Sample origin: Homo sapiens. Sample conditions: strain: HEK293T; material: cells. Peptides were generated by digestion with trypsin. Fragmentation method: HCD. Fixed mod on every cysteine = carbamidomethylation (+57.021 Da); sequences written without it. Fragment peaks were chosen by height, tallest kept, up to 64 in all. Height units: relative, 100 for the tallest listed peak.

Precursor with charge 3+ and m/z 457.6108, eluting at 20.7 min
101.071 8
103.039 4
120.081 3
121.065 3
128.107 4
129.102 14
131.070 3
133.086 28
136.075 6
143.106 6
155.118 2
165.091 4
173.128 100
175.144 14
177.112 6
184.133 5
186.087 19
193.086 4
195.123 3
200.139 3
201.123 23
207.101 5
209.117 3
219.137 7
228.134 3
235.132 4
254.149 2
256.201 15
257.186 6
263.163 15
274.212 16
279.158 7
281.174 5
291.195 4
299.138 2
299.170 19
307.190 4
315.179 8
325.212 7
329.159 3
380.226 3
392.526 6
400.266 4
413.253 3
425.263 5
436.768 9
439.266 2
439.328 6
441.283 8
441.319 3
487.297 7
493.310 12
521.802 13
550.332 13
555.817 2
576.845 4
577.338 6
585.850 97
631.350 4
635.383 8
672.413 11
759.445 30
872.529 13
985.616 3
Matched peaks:
400.266  y3+ +PRK
487.297  y4+ +S
672.413  y6+ +GK
759.445  y7+ +S
380.226  y7++
872.529  y8+ +L
436.768  y8++
985.616  y9+ +L
493.310  y9++
550.332  y10++ +N
585.850  y11++ +A
635.383  y12++ +V
201.123  b2+ +TV
129.102  y1-H2O+
576.845  y11-H2O++
577.338  y11-NH3++
254.149  b3-H2O+
173.128  a2+
186.087  internal AN
200.139  internal NL-CO
228.134  internal NL
299.170  internal ANL
Proposed sequence: TVANLLSGKSPRK 99%
Formula: C59H107N19O18
Share of listed intensity explained: 60%
Protein match: Treacle protein (TCOF1, Q13428)
Position in protein: 147-159
Protein's organism: Homo sapiens